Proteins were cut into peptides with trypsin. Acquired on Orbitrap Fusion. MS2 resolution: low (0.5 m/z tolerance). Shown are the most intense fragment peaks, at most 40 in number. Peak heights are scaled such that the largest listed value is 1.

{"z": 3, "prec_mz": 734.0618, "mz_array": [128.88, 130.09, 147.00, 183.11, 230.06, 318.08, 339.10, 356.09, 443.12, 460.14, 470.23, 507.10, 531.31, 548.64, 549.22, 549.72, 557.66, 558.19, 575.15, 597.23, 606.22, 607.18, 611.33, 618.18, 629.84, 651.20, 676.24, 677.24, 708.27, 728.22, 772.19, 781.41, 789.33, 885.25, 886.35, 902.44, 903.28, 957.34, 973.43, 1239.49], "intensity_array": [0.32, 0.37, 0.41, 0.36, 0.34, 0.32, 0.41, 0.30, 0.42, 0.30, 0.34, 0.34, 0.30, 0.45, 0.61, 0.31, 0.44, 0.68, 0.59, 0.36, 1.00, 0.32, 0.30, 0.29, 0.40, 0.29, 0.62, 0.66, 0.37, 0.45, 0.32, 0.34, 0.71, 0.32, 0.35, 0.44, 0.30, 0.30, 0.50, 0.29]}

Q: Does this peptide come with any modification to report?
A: No, none.

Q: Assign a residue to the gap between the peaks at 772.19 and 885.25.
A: Gap 113.06: leucine or isoleucine (L/I), residue mass 113.08.

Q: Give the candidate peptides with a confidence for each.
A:
#1 DRHAEYIQTLALLTASIER (99%)

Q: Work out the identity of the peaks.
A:
- b7^2, 443.12
- b8^2, 507.10
- b9^2, 557.66
- y5, 575.15
- y6, 676.24
- p-H2O^3, 728.22
- b6, 772.19
- y7, 789.33
- b7, 885.25
- y8, 902.44
- y8 13C, 903.28
- y9, 973.43